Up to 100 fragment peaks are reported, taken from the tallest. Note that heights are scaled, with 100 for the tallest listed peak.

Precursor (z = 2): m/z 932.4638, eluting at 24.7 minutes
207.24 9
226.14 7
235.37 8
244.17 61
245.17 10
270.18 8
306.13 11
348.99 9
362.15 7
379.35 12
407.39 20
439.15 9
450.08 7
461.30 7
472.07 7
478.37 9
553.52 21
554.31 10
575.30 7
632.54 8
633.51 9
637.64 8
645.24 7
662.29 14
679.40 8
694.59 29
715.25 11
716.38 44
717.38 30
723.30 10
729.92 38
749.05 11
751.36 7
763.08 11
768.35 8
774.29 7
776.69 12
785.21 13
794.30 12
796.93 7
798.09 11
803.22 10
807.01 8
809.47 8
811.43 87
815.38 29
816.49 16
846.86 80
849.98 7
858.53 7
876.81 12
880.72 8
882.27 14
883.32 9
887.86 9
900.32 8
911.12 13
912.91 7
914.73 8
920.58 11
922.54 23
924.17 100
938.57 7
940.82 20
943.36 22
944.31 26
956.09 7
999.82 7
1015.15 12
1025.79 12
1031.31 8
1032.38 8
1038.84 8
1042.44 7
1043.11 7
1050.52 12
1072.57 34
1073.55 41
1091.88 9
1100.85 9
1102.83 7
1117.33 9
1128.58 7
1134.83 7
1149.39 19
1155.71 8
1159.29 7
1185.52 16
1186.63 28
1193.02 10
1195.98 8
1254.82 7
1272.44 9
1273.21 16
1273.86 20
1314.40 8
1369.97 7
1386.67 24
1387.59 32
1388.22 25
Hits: {"TAAYANSIEKVYNTYR": "99%"}
Molecular formula: C83H126N22O27
Monoisotopic mass: 1862.9163 Da
Mass error: -1.7 ppm
Bonds covered: 13 of 15
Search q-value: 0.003
Protein's organism: Caenorhabditis elegans
Observed mass: 1862.913 Da
Stretches of unproven order: T14-R16
Matched peaks: 439.15 = y3 +TYR, 553.52 = y4 +N, 716.38 = y5 +Y, 815.38 = y6 +V, 943.36 = y7 +K, 1072.57 = y8 +E, 1185.52 = y9 +I, 1272.44 = y10 +S, 1386.67 = y11 +N, 846.86 = y14^2+ +AYA, 882.27 = y15^2+ +A, 244.17 = b3 +TAA, 407.39 = b4 +Y, 478.37 = b5 +A, 679.40 = b7 +NS, 1254.82 = y10-18, 226.14 = b3-18, 575.30 = b6-17, 662.29 = b7-17, 774.29 = b8-18, 379.35 = a4, 816.49 = y6 isotope

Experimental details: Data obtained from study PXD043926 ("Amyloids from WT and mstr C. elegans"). The sample was sourced from Caenorhabditis elegans. Conditions of this sample: strain: N2; genotype: wild type; material: whole worms; time: young adult; extract: amyloid enrichment (water-recovered, NaCl-precipitated insoluble fraction). The enzyme used for digestion was trypsin. Data were collected with HCD fragmentation on Orbitrap Fusion Lumos. MS2 resolution: low (0.5 m/z tolerance).